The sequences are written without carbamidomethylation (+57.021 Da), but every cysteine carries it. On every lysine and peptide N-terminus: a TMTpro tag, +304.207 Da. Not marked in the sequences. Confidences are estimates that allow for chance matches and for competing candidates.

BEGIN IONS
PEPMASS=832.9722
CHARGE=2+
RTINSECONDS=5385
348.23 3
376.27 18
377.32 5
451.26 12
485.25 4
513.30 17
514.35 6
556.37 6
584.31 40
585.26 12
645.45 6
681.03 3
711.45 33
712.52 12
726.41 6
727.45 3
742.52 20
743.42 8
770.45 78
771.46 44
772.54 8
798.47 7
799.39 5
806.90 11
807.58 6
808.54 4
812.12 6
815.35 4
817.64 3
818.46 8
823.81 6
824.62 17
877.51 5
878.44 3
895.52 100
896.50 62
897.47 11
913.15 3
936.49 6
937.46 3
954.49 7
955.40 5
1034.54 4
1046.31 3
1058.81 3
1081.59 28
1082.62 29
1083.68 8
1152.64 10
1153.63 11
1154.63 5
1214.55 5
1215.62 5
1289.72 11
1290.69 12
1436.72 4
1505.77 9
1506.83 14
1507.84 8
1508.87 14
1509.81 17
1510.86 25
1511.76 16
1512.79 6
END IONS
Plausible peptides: {"AHAWPSPYK": "almost certain, 99%"}
Modified residues: only the fixed ones
Monoisotopic mass: 1663.9332 Da
Precursor error: -2.0 ppm
Intensity explained: 63%
Backbone bonds with an ion: 7 of 8
Taxon: Homo sapiens
Observed mass: 1663.930 Da
Order taken from the database: P7-Y8
Labelled peaks: a1 at 348.23; b1 at 376.27; b1 M+1 at 377.32; y1 at 451.26; a2 at 485.25; b2 at 513.30; b2 M+1 at 514.35; a3 at 556.37; b3 at 584.31; b3 M+1 at 585.26; y8 2+ at 645.45; y3 at 711.45; y3 M+1 at 712.52; b4 at 770.45; b4 M+1 at 771.46; y4 at 798.47; y5-H2O at 877.51; y5 at 895.52; y5 M+1 at 896.50; b6-H2O at 936.49; b6-H2O M+1 at 937.46; b6 at 954.49; b6 M+1 at 955.40; b7-NH3 at 1034.54; y6 at 1081.59; y7 at 1152.64; b8 at 1214.55; y8 at 1289.72

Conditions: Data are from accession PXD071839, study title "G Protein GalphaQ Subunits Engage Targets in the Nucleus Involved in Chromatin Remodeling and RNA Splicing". Taxonomy: Homo sapiens. Biotin labeling (500 µM, 1 h), streptavidin pulldown, on-bead trypsin digestion, TMT10plex labeling, high-pH reversed-phase fractionation into 8 fractions; nano-LC C18 on Orbitrap Fusion with multinotch SPS-MS3; Proteome Discoverer 2.4. Sample details: strain: HEK293A; material: cells; extract: streptavidin pulldown of biotinylated proteins; multiplexed conditions: Galphaq(Q209L)-TurboID, Galphaq(wild type)-TurboID, TurboID-CaaX control. Proteolysis: trypsin. Instrument and fragmentation method: Orbitrap Fusion, CID. The fragment scans are low resolution (about ±0.5 m/z).